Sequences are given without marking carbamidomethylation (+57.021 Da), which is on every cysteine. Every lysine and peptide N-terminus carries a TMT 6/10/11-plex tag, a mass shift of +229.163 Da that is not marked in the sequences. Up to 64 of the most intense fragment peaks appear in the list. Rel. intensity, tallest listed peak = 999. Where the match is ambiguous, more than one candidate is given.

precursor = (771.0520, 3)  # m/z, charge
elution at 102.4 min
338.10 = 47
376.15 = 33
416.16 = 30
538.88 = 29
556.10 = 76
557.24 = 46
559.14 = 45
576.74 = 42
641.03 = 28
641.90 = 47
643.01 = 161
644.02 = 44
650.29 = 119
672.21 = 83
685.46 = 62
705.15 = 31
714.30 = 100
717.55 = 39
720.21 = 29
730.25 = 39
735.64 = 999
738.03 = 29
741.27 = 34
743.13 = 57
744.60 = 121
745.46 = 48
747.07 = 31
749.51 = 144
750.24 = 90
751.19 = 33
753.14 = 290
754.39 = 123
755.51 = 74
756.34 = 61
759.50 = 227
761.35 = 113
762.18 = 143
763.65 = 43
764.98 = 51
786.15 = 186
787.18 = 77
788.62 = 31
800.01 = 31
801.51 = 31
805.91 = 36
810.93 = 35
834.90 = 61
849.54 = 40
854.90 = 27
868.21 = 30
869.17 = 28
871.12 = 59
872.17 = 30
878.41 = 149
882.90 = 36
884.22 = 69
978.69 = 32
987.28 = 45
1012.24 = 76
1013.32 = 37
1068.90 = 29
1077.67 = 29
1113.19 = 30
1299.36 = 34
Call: ETVINPETGEQIQSW[Dioxidation]YR 90%
PTMs: dioxidation on W15; Chemical formula: C98[13C]4H156N25[15N]O35; Monoisotopic mass: 2310.1331 Da; Error: +0.5 ppm; Observed mass: 2310.134 Da; Stretches of unproven order: E1-V3, P6-Q11, I12-Q13
Ion assignments: [(338.10, "y2"), (556.10, "y3"), (559.14, "b3"), (643.01, "y4"), (644.02, "y4+i"), (650.29, "y10^2 or b10^2"), (672.21, "b4"), (714.30, "b11^2"), (753.14, "y5-H2O"), (754.39, "y12-H2O^2"), (762.18, "b12-H2O^2 or b12-NH3^2"), (786.15, "b5"), (787.18, "b5+i"), (834.90, "b13^2"), (878.41, "b14^2"), (884.22, "y6"), (987.28, "b15^2"), (1068.90, "b16^2")]

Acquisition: The sample under study is from Mus musculus. Protein cleavage by trypsin. Spectra were acquired by CID fragmentation. Fragments were measured at unit resolution, so match them within 0.5 m/z.